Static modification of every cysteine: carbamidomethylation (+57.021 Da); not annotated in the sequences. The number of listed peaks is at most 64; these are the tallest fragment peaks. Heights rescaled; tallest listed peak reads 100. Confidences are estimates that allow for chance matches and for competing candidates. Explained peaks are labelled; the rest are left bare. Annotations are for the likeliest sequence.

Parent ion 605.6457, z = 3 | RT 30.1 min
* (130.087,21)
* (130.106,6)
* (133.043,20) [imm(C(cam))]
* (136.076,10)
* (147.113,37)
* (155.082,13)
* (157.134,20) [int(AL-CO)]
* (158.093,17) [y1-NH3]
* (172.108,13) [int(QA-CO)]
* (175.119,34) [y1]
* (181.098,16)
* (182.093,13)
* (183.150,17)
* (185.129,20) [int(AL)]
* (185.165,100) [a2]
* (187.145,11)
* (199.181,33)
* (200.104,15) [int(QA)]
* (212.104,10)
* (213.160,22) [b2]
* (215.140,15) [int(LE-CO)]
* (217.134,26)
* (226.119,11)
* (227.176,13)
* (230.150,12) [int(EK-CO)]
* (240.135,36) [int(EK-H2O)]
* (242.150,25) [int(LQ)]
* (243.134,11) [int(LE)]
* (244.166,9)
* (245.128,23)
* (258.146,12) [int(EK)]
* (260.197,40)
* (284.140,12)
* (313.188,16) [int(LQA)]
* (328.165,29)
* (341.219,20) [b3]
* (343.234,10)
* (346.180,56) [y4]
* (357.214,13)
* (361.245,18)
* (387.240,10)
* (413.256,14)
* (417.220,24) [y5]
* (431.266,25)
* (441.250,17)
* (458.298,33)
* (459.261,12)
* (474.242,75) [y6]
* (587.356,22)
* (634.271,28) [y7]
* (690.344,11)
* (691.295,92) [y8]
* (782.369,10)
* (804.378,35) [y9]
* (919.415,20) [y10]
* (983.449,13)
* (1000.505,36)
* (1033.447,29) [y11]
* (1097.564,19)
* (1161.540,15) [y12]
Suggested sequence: VLQALEKNDLGCGAGGGR (prob. 99%)
Modifications: only the fixed ones
Chemical formula: C74H127N25O26S
Calculated monoisotopic mass: 1813.9105 Da
Mass error: +2.6 ppm
Intensity explained: 56%
Cleavages seen: 12 of 17
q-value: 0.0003
Taxon: Equus caballus
Precursor neutral mass: 1813.915 Da
Order not fixed by the main ion series: V1-L2, A4-E6

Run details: The sample analysed here came from Equus caballus. Sample conditions: material: synovial fluid; health: healthy; collection: post mortem, abattoir; extract: ProteoMiner low-abundance protein enrichment, on-bead tryptic digest. Proteins were subjected to digestion with trypsin. Data were collected on Q Exactive.